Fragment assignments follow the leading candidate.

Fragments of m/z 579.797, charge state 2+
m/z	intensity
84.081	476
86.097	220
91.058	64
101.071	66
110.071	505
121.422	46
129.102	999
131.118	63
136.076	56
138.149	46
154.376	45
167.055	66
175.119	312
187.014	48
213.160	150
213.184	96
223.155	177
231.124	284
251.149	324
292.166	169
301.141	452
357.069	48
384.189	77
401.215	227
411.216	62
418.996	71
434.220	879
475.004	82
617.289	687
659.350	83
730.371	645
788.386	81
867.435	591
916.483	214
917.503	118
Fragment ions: y1 +R (175.119), y3 +PE (401.215), y5 +SE (617.289), y6 +L (730.371), y7 +H (867.435), y7^2 (434.220), b2 +YK (292.166), y3-NH3 (384.189), b3-H2O (411.216), HL-CO internal (223.155), HL internal (251.149), immonium K-NH3 (84.081), immonium L/I (86.097), immonium H (110.071), immonium Y (136.076)
Likeliest peptide: YKHLSEPER
Conf.: 0.98
Monoisotopic mass: 1157.5829 Da
Matched intensity: 63%
Measured neutral mass: 1157.579 Da

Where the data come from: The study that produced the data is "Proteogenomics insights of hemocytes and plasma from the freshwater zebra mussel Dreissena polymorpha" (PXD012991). Biological source: Dreissena polymorpha. The peptides come from proteins digested with trypsin. These spectra were measured on Q Exactive.